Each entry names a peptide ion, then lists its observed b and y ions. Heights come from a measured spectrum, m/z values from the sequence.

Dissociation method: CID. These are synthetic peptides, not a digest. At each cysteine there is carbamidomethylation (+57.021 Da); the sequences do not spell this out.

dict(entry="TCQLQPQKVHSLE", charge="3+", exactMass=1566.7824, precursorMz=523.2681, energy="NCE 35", ms2=[(148.060,4,"y1"),(243.121,7,"y4++"),(261.145,21,"y2"),(262.086,152,"b2"),(292.656,1,"y5++"),(348.177,18,"y3"),(356.703,14,"y6++"),(390.144,50,"b3"),(469.259,410,"y8++"),(485.235,44,"y4"),(492.750,13,"b8++"),(503.228,308,"b4"),(533.288,11,"y9++"),(542.284,4,"b9++"),(584.304,24,"y5"),(589.830,180,"y10++"),(610.814,62,"b10++"),(631.287,81,"b5"),(653.859,1000,"y11++"),(654.330,1000,"b11++"),(710.872,70,"b12++"),(712.399,38,"y6"),(728.340,3,"b6"),(733.875,132,"y12++"),(840.457,7,"y7"),(856.398,9,"b7"),(937.510,133,"y8"),(984.493,1,"b8"),(1065.569,2,"y9"),(1083.562,6,"b9"),(1178.653,1,"y10")])

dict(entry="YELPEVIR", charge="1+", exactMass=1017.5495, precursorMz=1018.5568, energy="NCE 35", ms2=[(288.203,2,"y2"),(293.113,5,"b2"),(387.271,94,"y3"),(406.197,17,"b3"),(503.250,7,"b4"),(516.314,16,"y4"),(613.367,108,"y5"),(632.293,14,"b5"),(726.451,1000,"y6"),(731.361,65,"b6"),(844.445,18,"b7"),(855.493,22,"y7")])

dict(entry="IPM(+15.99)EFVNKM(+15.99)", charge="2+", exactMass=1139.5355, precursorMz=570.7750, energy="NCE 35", ms2=[(166.053,25,"y1"),(211.144,16,"b2"),(254.133,1,"y4++"),(294.148,33,"y2"),(327.668,2,"y5++"),(358.180,4,"b3"),(392.189,4,"y6++"),(408.191,68,"y3"),(465.707,64,"y7++"),(487.222,34,"b4"),(488.252,18,"b8++"),(507.260,97,"y4"),(514.233,1000,"y8++"),(634.291,35,"b5"),(654.328,69,"y5"),(733.359,67,"b6"),(783.371,65,"y6"),(847.402,48,"b7"),(930.406,72,"y7"),(975.497,95,"b8"),(1027.459,19,"y8")])

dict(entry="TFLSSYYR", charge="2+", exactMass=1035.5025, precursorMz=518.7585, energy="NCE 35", ms2=[(175.119,7,"y1"),(249.123,425,"b2"),(338.158,24,"y5++"),(338.182,24,"y2"),(362.207,195,"b3"),(394.701,27,"y6++"),(449.239,67,"b4"),(468.235,15,"y7++"),(501.246,120,"y3"),(536.271,13,"b5"),(588.278,135,"y4"),(675.310,485,"y5"),(699.335,12,"b6"),(788.394,1000,"y6"),(862.398,12,"b7"),(935.462,7,"y7")])

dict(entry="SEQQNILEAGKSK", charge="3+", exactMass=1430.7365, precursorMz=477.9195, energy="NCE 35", ms2=[(147.113,1,"y1"),(210.134,1,"y4++"),(217.082,240,"b2"),(234.145,11,"y2"),(245.653,13,"y5++"),(310.174,16,"y6++"),(345.140,29,"b3"),(362.240,7,"y3"),(366.716,64,"y7++"),(419.261,60,"y4"),(423.258,17,"y8++"),(473.199,5,"b4"),(480.280,4,"y9++"),(490.298,81,"y5"),(544.309,333,"y10++"),(587.242,43,"b5"),(599.807,580,"b11++"),(608.338,1000,"y11++"),(619.341,143,"y6"),(643.323,13,"b12++"),(672.859,59,"y12++"),(700.326,87,"b6"),(732.425,75,"y7"),(813.410,14,"b7"),(845.509,3,"y8"),(942.453,5,"b8"),(959.552,4,"y9"),(1013.490,1,"b9"),(1070.511,2,"b10"),(1087.611,1,"y10")])

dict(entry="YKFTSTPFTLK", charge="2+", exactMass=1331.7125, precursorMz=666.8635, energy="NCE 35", ms2=[(260.197,8,"y2"),(292.166,236,"b2"),(303.186,1,"y5++"),(314.160,1,"b5++"),(361.245,15,"y3"),(397.226,1,"y7++"),(413.211,1,"b7++"),(439.234,149,"b3"),(508.313,5,"y4"),(521.284,2,"y9++"),(537.269,5,"b9++"),(540.282,51,"b4"),(585.332,138,"y10++"),(593.811,4,"b10++"),(605.366,122,"y5"),(627.314,38,"b5"),(706.413,84,"y6"),(728.361,52,"b6"),(793.445,155,"y7"),(825.414,1,"b7"),(894.493,360,"y8"),(972.483,12,"b8"),(1041.562,1000,"y9"),(1073.530,14,"b9"),(1169.656,5,"y10"),(1186.614,34,"b10")])

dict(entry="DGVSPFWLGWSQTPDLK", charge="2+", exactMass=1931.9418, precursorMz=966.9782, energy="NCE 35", ms2=[(272.124,1,"b3"),(359.156,20,"b4"),(375.224,11,"y3"),(456.209,4,"b5"),(472.277,214,"y4"),(487.751,2,"y8++"),(516.261,8,"y9++"),(572.803,4,"y10++"),(573.324,107,"y5"),(603.277,31,"b6"),(665.843,5,"y11++"),(701.383,54,"y6"),(739.377,12,"y12++"),(787.904,1000,"y13++"),(788.415,1000,"y7"),(789.357,202,"b7"),(831.420,524,"y14++"),(880.954,15,"y15++"),(902.441,292,"b8"),(909.465,29,"y16++"),(959.462,8,"b9"),(974.494,77,"y8"),(1031.516,638,"y9"),(1144.600,285,"y10"),(1145.542,284,"b10"),(1232.573,42,"b11"),(1330.679,124,"y11"),(1360.632,50,"b12"),(1461.680,175,"b13"),(1477.747,19,"y12"),(1558.733,5,"b14"),(1574.800,122,"y13"),(1661.832,35,"y14"),(1673.759,28,"b15"),(1786.844,30,"b16")])